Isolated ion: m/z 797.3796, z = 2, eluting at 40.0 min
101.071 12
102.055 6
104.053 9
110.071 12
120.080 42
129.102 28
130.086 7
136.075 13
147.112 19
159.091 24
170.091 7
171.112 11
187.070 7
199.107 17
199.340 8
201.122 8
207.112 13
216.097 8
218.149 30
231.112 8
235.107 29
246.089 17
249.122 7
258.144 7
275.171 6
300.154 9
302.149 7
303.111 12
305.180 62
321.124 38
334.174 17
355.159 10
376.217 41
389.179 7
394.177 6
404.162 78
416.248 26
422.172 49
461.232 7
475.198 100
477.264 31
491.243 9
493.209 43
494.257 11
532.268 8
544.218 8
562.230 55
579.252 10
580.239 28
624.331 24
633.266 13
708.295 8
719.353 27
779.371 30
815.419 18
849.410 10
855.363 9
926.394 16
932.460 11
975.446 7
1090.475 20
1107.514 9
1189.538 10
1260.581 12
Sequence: SFVAVDC(cam)PSVAGEAGK 0.98
Modifications: carbamidomethylation on C7 | Chemical formula: C68H108N18O24S | Calculated mass: 1592.7505 Da | Precursor mass error: -3.6 ppm | Explained intensity: 20% | Cleavages seen: 10 of 15 | Protein: Uncharacterized protein LOC116306272 (LOC116306272, A0A6P8IXM4) | Protein positions: 141-156
Fragment matches:
101.071 12 unknown
102.055 6 E immonium
104.053 9 unknown
110.071 12 unknown
120.080 42 F immonium
129.102 28 y1-H2O
130.086 7 y1-NH3
136.075 13 unknown
147.112 19 y1
159.091 24 unknown
170.091 7 unknown
171.112 11 unknown
187.070 7 unknown
199.107 17 unknown
199.340 8 unknown
201.122 8 unknown
207.112 13 a2
216.097 8 unknown
218.149 30 unknown
231.112 8 unknown
235.107 29 b2
246.089 17 unknown
249.122 7 unknown
258.144 7 y3-NH3
275.171 6 y3
300.154 9 unknown
302.149 7 unknown
303.111 12 unknown
305.180 62 unknown
321.124 38 unknown
334.174 17 b3
355.159 10 unknown
376.217 41 unknown
389.179 7 unknown
394.177 6 unknown
404.162 78 unknown
416.248 26 unknown
422.172 49 unknown
461.232 7 y5
475.198 100 unknown
477.264 31 unknown
491.243 9 unknown
493.209 43 unknown
494.257 11 unknown
532.268 8 y6
544.218 8 unknown
562.230 55 unknown
579.252 10 unknown
580.239 28 unknown
624.331 24 unknown
633.266 13 unknown
708.295 8 unknown
719.353 27 unknown
779.371 30 unknown
815.419 18 y9
849.410 10 unknown
855.363 9 unknown
926.394 16 unknown
932.460 11 unknown
975.446 7 y10
1090.475 20 y11
1107.514 9 unknown
1189.538 10 y12
1260.581 12 y13

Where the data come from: Source species: Actinia fragacea. Experimental condition: extract: SDT buffer protein extract, trypsin digest. The proteins were cleaved with trypsin. Data were collected with HCD fragmentation on Q Exactive HF.